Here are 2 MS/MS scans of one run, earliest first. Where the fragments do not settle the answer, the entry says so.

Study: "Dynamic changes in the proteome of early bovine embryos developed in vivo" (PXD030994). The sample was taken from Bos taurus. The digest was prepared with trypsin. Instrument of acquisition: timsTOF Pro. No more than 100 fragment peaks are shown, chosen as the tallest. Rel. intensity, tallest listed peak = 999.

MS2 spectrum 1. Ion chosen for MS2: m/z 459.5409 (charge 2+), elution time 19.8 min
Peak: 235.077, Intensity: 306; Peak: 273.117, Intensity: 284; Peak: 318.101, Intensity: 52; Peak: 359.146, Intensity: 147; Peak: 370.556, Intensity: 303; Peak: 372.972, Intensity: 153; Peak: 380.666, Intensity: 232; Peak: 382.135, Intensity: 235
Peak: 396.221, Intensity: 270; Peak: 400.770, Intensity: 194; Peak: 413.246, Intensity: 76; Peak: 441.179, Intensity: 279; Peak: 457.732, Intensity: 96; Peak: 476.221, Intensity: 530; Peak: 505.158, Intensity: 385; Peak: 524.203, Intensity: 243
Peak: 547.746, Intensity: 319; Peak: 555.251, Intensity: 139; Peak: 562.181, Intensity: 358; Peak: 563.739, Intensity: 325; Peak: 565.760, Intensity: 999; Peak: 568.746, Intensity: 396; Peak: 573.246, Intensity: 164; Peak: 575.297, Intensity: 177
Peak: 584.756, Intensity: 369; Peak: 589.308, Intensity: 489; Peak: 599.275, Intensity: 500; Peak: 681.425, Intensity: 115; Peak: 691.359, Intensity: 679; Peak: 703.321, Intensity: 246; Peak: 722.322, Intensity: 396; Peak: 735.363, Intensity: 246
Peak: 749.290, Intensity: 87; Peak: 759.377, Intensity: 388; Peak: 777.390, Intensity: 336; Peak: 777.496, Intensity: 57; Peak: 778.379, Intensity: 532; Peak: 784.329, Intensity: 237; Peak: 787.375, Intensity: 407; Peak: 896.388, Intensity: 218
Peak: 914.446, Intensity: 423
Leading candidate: none found

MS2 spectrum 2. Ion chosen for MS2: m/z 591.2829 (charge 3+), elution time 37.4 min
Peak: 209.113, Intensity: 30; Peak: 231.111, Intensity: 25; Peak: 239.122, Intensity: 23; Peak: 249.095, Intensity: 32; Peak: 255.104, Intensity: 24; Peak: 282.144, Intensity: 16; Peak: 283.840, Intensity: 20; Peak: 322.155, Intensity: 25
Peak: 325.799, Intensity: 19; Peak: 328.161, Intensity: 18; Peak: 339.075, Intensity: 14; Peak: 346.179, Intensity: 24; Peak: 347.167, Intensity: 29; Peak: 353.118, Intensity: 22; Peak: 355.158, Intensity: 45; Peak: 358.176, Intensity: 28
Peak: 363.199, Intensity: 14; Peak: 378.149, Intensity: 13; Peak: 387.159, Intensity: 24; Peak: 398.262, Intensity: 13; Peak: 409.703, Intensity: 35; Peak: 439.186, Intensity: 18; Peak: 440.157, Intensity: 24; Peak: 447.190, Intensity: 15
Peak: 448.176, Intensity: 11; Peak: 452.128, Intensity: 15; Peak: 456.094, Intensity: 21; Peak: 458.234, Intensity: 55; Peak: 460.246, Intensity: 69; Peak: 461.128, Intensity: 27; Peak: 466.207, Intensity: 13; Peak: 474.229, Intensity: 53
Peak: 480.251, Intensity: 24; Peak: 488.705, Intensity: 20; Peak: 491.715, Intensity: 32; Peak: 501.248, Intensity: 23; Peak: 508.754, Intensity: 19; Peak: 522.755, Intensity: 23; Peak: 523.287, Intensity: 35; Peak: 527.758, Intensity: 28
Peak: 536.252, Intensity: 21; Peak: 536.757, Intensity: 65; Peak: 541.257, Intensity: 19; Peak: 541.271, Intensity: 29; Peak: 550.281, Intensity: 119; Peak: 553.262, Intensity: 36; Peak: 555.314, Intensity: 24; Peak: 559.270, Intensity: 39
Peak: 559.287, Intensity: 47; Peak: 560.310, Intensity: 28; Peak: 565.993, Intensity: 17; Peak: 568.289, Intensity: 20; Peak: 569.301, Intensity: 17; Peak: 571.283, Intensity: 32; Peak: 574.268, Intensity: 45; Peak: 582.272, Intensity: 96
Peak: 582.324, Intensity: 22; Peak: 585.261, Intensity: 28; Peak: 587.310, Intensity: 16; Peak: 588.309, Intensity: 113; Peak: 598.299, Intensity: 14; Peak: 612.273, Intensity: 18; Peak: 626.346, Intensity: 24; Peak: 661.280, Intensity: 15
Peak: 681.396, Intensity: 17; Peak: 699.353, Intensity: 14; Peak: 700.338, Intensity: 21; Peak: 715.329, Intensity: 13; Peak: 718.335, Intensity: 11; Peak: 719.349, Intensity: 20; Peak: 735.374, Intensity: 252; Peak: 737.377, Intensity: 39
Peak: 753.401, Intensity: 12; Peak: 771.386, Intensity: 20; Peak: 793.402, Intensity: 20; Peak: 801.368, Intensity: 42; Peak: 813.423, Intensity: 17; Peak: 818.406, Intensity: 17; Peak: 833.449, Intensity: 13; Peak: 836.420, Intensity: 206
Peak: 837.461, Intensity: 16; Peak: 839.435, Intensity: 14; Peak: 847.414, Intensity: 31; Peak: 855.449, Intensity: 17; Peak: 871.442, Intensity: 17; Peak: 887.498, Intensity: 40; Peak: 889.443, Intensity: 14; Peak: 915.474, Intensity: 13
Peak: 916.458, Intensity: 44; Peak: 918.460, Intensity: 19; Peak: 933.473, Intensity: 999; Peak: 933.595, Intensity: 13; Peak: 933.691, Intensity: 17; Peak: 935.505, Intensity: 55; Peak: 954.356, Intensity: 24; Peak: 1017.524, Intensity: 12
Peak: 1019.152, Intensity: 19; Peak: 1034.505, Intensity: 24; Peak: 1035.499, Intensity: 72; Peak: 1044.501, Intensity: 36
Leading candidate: no peptide assigned
Part of the spectrum fits: M(ox)TPTFQLGDR (2+, m/z 591.29): 347.167 y3+; 447.190 b4+; 588.309 y5+; 735.374 y6+; 933.473 y8+